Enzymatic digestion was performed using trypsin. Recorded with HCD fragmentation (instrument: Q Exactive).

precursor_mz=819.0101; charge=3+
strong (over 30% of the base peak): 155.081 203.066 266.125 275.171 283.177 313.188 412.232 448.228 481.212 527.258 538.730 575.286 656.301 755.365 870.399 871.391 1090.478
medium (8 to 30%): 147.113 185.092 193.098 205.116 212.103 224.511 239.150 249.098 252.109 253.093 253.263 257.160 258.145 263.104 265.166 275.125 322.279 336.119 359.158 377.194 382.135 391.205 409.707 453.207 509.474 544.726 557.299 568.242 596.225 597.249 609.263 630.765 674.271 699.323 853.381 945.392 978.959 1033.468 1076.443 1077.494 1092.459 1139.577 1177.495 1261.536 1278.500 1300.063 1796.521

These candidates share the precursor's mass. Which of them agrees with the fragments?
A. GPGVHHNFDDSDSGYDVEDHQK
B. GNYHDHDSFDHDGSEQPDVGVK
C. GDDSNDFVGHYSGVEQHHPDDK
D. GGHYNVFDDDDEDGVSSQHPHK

Answer: A
Matches (b and y ions) = 18 for A, 1 for B, 1 for C and 2 for D.

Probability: 0.99
Ion assignments:
- y1, 147.113
- b2, 155.081
- int(DS), 203.066
- b3, 212.103
- int(HN), 252.109
- int(DH), 253.093
- y2-H2O, 257.160
- y2-NH3, 258.145
- int(FD), 263.104
- int(HQ), 266.125
- int(HH), 275.125
- y2, 275.171
- int(GYD), 336.119
- int(EDH), 382.135
- int(PGVH), 391.205
- y3, 412.232
- b5, 448.228
- b9++, 481.212
- y4, 527.258
- b10++, 538.730
- b12-H2O++, 630.765
- y5, 656.301
- b13-H2O++, 674.271
- b7, 699.323
- y6, 755.365
- y7-NH3, 853.381
- y7, 870.399
- y8, 1033.468
- b10, 1076.443
- y9, 1090.478
- y10, 1177.495
- b12, 1278.500